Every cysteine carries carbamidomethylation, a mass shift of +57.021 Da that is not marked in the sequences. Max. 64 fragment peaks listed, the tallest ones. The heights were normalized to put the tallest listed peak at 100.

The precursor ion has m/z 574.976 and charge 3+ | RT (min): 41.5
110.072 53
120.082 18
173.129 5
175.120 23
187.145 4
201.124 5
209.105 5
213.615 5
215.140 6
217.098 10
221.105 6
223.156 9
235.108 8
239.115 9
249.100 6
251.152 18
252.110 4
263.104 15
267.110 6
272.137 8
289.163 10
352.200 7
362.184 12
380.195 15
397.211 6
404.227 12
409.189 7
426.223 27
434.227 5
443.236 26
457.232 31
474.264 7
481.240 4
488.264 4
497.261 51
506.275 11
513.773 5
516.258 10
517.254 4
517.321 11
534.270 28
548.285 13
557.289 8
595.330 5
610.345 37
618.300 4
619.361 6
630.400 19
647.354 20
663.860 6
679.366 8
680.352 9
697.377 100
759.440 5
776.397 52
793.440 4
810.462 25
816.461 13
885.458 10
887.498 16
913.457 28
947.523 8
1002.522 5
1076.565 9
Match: (pyro)-QALTHLEHLSLAHNR [99%]
Elemental formula: C75H119N25O22
Calculated monoisotopic mass: 1721.8962 Da
Backbone bonds with an ion: 11 of 14
Source protein: Transforming growth factor beta activator LRRC32 (LRRC32, Q14392)
Precursor neutral mass: 1721.906 Da
Residues whose order the peaks leave open: Q1-T4
Assignments:
ion	m/z
y1 +R	175.120
y2 +N	289.163
y3 +H	426.223
y3^2	213.615
y4 +A	497.261
y5 +L	610.345
y6 +S	697.377
y7 +L	810.462
y8 +H	947.523
y8^2	474.264
y9 +E	1076.565
y10^2 +L	595.330
y11^2 +H	663.860
b4	397.211
b5 +H	534.270
b6 +L	647.354
b7 +E	776.397
b8 +H	913.457
b8^2	457.232
b9^2 +L	513.773
b10^2 +S	557.289
y2-17	272.137
y6-18	679.366
y6-17	680.352
y7-17	793.440
b5-18	516.258
b10-18^2	548.285
a5	506.275
a6	619.361
a8	885.458
int. LS-28	173.129
int. LT-28	187.145
int. LS	201.124
int. AH	209.105
int. LT	215.140
int. TH-18	221.105
int. HL-28	223.156
int. TH	239.115
int. EH-18	249.100
int. HL	251.152
int. HN	252.110
int. EH	267.110
int. LTH	352.200
int. HLE-18	362.184
int. HLE	380.195
int. THLE	481.240
int. HLEH	517.254
Imm-H	110.072

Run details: In terms of species, the sample is from Homo sapiens. Fragmentation method: HCD.